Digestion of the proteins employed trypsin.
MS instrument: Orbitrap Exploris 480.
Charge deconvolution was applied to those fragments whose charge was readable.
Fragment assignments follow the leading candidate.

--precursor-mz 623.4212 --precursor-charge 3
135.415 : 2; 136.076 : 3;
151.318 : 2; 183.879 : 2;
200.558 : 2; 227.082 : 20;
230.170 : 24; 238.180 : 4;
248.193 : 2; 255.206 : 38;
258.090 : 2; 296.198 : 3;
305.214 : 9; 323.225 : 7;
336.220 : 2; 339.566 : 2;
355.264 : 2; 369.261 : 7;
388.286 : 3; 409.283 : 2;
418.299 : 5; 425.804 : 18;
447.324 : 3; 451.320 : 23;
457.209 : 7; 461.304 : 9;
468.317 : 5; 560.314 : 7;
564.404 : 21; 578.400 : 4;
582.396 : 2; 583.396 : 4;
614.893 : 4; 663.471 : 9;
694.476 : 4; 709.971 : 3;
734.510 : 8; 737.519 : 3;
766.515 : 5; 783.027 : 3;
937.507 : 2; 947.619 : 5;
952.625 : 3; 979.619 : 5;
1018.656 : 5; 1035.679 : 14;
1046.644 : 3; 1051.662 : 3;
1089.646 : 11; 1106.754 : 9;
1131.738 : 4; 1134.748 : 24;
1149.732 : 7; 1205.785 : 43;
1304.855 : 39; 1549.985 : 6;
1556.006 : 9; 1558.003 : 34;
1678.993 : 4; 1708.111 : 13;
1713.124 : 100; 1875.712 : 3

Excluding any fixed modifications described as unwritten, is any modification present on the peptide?
Yes, the peptide bears a TMTpro tag on the N-terminus, a TMTpro tag on K1 and a TMTpro tag on K10.

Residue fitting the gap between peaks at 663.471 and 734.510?
They sit 71.039 apart, and that matches alanine (A) (residue mass 71.037).

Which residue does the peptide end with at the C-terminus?
K, that is, lysine.

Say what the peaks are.
y1 +K(tmtpro) at 451.32, y2 +I at 564.40, y3 +V at 663.47, y4 +A at 734.51, y7 +GGV at 947.62, y8 +A at 1018.66, y9 +L at 1131.74, b1 +(tmtpro)-K(tmtpro) at 737.52, b1^2 at 369.26, b2^2 +L at 425.80, b5 +AGG at 1035.68, b6 +V at 1134.75, b7 +A at 1205.79, b8 +V at 1304.86, a6 at 1106.75, intact tag at 305.21

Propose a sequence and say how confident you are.
(tmtpro)-K(tmtpro)LAGGVAVIK(tmtpro)
Match probability: 0.99

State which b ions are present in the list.
b1, b2, b5, b6, b7 and b8.

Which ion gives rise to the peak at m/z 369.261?
The ion b1^2 gives the peak at m/z 369.261; it corresponds to the first residue (K), charge 2+.

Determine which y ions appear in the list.
y1, y2, y3, y4, y7, y8 and y9.